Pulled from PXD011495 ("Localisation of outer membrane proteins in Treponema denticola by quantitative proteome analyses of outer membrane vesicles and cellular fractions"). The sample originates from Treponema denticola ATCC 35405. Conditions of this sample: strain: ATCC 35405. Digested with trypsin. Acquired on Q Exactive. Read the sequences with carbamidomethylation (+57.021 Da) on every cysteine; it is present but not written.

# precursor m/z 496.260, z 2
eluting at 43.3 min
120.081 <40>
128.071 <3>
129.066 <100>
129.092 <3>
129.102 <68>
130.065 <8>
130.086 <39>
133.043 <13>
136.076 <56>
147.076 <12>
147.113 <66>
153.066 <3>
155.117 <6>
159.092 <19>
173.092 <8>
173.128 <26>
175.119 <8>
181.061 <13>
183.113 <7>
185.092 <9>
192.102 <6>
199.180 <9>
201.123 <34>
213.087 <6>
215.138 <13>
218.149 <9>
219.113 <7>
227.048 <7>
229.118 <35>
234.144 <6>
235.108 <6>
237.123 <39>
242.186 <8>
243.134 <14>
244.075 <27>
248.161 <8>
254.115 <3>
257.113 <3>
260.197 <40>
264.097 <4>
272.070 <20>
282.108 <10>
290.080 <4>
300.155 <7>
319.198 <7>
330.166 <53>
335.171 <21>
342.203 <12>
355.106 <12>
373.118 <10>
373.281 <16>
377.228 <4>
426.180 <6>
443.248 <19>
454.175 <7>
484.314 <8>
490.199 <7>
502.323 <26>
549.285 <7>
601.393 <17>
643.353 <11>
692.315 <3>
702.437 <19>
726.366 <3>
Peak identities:
| m/z | ion |
|---|---|
| 147.113 | y1 |
| 260.197 | y2 |
| 373.281 | y3 |
| 502.323 | y4 |
| 601.393 | y5 |
| 702.437 | y6 |
| 290.080 | b2 |
| 490.199 | b4 |
| 129.102 | y1-H2O |
| 130.086 | y1-NH3 |
| 242.186 | y2-H2O |
| 484.314 | y4-H2O |
| 272.070 | b2-H2O |
| 373.118 | b3-H2O |
| 330.166 | int(TVE) |
| 342.203 | int(VEI) |
| 443.248 | int(TVEI) |
| 133.043 | imm C(cam) |
Leading candidate: ECTVEIIK - 99%
PTMs: only the fixed ones
Intensity explained: 40%
Cleavages seen: 6 of 7
Taxon: Treponema denticola
Observed mass: 990.505 Da